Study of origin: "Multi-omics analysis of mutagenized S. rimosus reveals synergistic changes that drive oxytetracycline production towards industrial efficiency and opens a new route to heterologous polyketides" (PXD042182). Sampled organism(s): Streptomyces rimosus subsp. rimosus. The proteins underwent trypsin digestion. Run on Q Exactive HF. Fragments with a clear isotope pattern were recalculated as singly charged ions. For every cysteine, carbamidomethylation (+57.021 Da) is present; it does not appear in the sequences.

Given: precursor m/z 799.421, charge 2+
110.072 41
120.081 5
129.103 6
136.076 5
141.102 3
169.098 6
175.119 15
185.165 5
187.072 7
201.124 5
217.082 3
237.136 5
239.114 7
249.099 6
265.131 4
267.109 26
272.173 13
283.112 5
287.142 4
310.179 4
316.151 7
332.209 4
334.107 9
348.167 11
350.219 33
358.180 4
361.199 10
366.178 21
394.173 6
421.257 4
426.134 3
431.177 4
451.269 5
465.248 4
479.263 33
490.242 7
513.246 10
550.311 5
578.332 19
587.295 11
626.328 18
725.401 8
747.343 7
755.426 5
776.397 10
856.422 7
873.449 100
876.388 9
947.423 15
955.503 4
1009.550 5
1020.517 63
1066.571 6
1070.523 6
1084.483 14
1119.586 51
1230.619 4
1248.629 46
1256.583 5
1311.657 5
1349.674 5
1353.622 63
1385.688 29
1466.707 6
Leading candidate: IVHEVFPPEEVFR (near certain)
Modifications: none
Chemical formula: C76H112N18O20
Explained intensity: 65%
Backbone bonds with an ion: 8 of 12
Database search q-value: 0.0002
Protein match: Glucose-6-phosphate 1-dehydrogenase (zwf, A0ABY3ZA83)
Location: 184-196
Order not shown by the fragments: I1-V2, P8-E10, V11-F12
Annotation:
- imm(H), 110.072
- imm(F), 120.081
- y1, 175.119
- a2, 185.165
- int VH, 237.136
- int HE-CO, 239.114
- int HE-H2O, 249.099
- int HE, 267.109
- b3-H2O, 332.209
- int VHE-H2O, 348.167
- b3, 350.219
- int VHE, 366.178
- y3, 421.257
- a4, 451.269
- int VHEV, 465.248
- b4, 479.263
- int HEVF, 513.246
- b5, 578.332
- b6, 725.401
- y6, 776.397
- y7-NH3, 856.422
- y7, 873.449
- y8, 1020.517
- y9, 1119.586
- y10-H2O, 1230.619
- y10, 1248.629
- y11, 1385.688